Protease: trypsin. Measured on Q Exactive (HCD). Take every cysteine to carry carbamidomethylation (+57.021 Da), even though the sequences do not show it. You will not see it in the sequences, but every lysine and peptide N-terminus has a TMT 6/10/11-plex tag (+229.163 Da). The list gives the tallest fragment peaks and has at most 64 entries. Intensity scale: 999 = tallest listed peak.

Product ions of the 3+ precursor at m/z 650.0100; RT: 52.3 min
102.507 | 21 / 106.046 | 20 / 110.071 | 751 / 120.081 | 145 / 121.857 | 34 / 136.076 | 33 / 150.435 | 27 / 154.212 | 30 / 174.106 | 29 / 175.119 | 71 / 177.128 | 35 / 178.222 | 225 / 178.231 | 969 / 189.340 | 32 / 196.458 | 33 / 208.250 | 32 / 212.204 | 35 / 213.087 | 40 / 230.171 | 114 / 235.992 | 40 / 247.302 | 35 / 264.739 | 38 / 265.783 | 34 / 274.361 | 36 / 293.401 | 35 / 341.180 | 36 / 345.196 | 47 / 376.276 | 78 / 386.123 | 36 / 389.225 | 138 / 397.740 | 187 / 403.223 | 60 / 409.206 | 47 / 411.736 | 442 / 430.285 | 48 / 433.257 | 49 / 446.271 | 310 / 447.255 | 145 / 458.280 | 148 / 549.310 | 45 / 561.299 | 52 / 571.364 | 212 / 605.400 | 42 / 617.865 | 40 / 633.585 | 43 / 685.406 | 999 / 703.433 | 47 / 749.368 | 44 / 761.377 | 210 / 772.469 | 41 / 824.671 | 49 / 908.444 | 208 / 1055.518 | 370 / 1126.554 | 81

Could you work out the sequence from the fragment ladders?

With m/z 650.0100 and charge 3+, the precursor has a neutral mass of 1947.008 Da.

We read the y series from the C-terminus, starting from water plus a proton (19.018):
y1 175.119: +156.101 = R
y(n) 446.271: +271.152 = a gap, left open
y(n) 561.299: +115.028 = D
y(n) 761.377: +200.078 = a mass that would fit A + E
y(n) 908.444: +147.067 = F
y(n) 1055.518: +147.074 = F
y(n) 1126.554: +71.036 = A
From the end of the y ladder to the whole peptide (MH+): 821.46 = a gap, left open

For the b series, read from the N-terminus and start from a proton (1.007):
b1 345.196: +344.189 = D with the terminal +229.16
b2 458.280: +113.084 = L/I
b3 571.364: +113.084 = L/I
b4 685.406: +114.042 = N

From b 685.406, y 1126.554 and the neutral mass: 137.06 = H

These steps get as far as DLLNHAFF[200.078 Da]D[271.152 Da]R, leaving the gaps open. Leu and Ile weigh the same, so both are written L.

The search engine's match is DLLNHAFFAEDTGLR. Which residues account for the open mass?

AE accounts for the 200.078 gap (calc. 200.080).
TGL accounts for the 271.152 gap (calc. 271.153).
Total: 1947.005 Da calculated, 1947.008 Da from the precursor.

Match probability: 99%
Assigned peaks: 175.119 y1, 446.271 y4, 561.299 y5, 761.377 y7, 908.444 y8, 1055.518 y9, 1126.554 y10, 345.196 b1, 458.280 b2, 571.364 b3, 685.406 b4, 411.736 b5(2+), 447.255 b6(2+), 403.223 b5-NH3(2+), 430.285 a2, 110.071 immonium H, 120.081 immonium F, 230.171 cleaved tag